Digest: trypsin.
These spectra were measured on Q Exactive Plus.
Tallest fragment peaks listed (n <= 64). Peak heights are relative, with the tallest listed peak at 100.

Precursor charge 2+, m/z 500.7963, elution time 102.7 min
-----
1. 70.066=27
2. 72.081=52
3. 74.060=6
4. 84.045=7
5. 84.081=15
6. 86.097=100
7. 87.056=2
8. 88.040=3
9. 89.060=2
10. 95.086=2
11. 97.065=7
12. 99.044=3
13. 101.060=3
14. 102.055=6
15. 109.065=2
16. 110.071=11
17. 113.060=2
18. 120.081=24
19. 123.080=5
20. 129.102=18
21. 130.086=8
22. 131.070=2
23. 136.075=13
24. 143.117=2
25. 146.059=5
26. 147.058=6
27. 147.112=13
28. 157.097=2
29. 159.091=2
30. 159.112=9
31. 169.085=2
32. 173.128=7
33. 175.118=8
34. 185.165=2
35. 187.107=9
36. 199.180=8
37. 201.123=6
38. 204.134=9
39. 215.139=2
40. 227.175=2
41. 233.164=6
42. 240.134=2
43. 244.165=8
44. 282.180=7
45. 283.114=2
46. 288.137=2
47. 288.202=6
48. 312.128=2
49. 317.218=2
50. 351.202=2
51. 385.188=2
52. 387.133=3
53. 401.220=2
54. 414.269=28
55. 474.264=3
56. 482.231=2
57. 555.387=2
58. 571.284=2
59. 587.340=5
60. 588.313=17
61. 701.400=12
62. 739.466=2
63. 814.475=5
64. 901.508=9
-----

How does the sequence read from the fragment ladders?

With a charge of 2+, the precursor at m/z 500.7963 amounts to 999.578 Da as a neutral molecule.

The y ladder begins at 19.018 (water plus a proton) and is read from the C-terminus:
y1 147.112: +128.094 = K
y2 204.134: +57.022 = G
y3 317.218: +113.084 = L/I
y4 414.269: +97.051 = P
y(n) 588.313: +174.044 = residues left unassigned
y(n) 701.400: +113.087 = L/I
y(n) 814.475: +113.075 = L/I
y(n) 901.508: +87.033 = S
The last y ion falls 99.08 short of MH+, which corresponds to V

Sequence with mass gaps: VSLL<174.044>PLGK. Any L could be I.

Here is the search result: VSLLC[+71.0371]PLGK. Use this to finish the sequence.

174.044 Da is C[+71.0371], whose residues add up to 174.046.
The peptide's calculated mass is 999.579 Da.

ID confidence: 90%
Peak labels: Imm-P 70.066, Imm-V 72.081, Imm-K-NH3 84.081, Imm-L/I 86.097, y1-H2O 129.102, y1-NH3 130.086, y1 147.112, a2 159.112, internal SL-CO 173.128, b2 187.107, internal LL-CO 199.180, internal SL 201.123, y2 204.134, internal LL 227.175, b3-H2O 282.180, internal LC[+71.0371] 288.137, y3 317.218, y6 2+ 351.202, internal LC[+71.0371]P 385.188, internal LLC[+71.0371] 401.220, y4 414.269, y5-NH3 571.284, y5 588.313, y6 701.400, y7 814.475, y8 901.508